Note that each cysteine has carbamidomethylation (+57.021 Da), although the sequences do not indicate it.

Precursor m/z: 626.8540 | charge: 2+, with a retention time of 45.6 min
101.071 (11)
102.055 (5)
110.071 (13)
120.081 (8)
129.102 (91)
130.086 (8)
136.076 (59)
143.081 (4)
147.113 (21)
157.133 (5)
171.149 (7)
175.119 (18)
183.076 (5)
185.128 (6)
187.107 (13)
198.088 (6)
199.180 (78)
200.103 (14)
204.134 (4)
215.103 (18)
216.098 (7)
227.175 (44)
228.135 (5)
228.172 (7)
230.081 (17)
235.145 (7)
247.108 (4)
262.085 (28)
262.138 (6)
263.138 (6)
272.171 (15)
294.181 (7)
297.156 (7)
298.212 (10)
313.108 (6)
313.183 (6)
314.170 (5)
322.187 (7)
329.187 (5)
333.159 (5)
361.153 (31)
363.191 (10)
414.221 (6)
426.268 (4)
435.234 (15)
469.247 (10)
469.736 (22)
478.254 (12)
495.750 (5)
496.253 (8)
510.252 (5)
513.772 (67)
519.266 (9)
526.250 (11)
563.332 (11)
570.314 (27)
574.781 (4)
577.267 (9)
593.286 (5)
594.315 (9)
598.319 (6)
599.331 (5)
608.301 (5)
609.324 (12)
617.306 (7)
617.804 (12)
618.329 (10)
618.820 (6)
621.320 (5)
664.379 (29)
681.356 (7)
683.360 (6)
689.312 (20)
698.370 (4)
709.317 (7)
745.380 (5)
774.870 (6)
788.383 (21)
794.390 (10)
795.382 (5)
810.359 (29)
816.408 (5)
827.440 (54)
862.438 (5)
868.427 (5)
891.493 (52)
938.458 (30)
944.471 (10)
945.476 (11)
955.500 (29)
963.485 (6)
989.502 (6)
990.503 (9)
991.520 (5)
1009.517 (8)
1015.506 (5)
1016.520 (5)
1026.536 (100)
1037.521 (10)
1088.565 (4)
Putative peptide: LIAQYTKYPR - confident
Elemental formula: C59H93N15O15 | Monoisotopic mass: 1251.6976 Da | Precursor mass error: -3.3 ppm | Intensity explained: 45% | From protein: TonB family protein (DWX27_14185, A0A3E4IDD5) | Residues: 129-138 | Taxon: Bacteroides intestinalis | Precursor neutral mass: 1251.693 Da
Peak assignments: y8 1026.536; a2 199.180; y8^2 513.772; immonium Y 136.076; y6 827.440; b2 227.175; y7 955.500; y5 664.379; y9^2 570.314; y7-17^2 469.736; y1 175.119; y2 272.171; y3 435.234; int(AQ) 200.103; y7^2 478.254; y4 563.332; immonium Q 101.071; y7-18^2 469.247; b3 298.212; y8-17 1009.517; y6^2 414.221; int(IA) 185.128; int(IA-28) 157.133; b4 426.268
Further peaks fit a co-eluting peptide: YKKPTDGAAGVVYYTDK, charge 3, m/z 625.99; its peaks: y1 147.113; y2 262.138; y4 526.250; y5 689.312; y6 788.383; y8 944.471; b10 989.502; y9 1015.506; b11 1088.565

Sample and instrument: For digestion, trypsin was used. Mass spectrometer Orbitrap Exploris 480, fragmentation HCD.